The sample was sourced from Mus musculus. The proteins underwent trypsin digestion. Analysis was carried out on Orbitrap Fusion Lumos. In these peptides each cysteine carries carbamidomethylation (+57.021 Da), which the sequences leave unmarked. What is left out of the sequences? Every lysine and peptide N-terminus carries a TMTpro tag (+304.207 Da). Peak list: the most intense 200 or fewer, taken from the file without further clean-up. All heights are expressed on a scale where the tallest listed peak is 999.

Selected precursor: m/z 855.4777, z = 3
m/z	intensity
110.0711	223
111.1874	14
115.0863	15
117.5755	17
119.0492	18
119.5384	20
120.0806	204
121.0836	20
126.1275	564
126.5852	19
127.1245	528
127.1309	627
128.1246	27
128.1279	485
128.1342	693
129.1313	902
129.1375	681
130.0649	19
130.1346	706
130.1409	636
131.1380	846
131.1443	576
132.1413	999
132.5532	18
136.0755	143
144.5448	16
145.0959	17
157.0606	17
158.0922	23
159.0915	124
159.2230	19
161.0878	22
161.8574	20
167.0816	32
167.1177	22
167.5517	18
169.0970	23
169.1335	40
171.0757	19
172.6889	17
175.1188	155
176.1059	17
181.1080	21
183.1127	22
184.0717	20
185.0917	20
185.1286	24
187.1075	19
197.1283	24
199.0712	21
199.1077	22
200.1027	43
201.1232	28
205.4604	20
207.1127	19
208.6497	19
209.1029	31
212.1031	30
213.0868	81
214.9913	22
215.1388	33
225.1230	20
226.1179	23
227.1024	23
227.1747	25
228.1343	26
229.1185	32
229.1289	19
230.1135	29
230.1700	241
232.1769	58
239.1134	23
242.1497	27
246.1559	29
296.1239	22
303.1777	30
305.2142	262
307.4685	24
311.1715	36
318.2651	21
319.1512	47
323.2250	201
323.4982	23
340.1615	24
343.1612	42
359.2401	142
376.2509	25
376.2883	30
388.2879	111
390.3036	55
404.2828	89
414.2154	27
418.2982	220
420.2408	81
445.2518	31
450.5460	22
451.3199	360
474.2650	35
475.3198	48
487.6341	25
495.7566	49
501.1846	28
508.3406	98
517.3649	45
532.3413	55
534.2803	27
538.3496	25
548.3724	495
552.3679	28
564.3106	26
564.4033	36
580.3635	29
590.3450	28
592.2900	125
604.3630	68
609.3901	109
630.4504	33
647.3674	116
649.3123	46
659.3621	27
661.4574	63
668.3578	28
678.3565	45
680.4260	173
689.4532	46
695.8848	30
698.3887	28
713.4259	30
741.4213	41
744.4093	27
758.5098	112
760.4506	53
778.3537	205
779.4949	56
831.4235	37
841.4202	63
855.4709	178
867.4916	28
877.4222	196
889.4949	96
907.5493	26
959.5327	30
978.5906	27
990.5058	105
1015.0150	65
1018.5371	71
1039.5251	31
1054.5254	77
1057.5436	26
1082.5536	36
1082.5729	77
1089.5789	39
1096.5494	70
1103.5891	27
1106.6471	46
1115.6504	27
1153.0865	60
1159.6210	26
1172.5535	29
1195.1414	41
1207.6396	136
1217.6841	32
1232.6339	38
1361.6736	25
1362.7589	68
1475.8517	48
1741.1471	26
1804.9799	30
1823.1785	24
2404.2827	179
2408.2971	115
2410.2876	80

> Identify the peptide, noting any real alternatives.
LNDLEEALQQAKEDLAR
Posterior probability: 0.99
Other candidates: none

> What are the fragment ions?
y1 (175.1188); y2 (246.1559); y3 (359.2401); y4 (474.2650); y7 (1106.6471); y9 (1362.7589); y10 (1475.8517); y13 (1804.9799); y14++ (959.5327); b1 (418.2982); b2 (532.3413); b3 (647.3674); b4 (760.4506); b5 (889.4949); b6 (1018.5371); b7 (1089.5789); b14++ (1103.5891); y1-NH3 (158.0922); y2-NH3 (229.1289); y8-NH3 (1217.6841); a1 (390.3036); precursor+++ (855.4709); cleaved tag (305.2142); reporter ion (126.1275); reporter ion (127.1245); reporter ion (127.1309); reporter ion (128.1246); reporter ion (128.1279); reporter ion (128.1342); reporter ion (129.1313); reporter ion (129.1375); reporter ion (130.1346); reporter ion (130.1409); reporter ion (131.1380); reporter ion (131.1443); reporter ion (132.1413)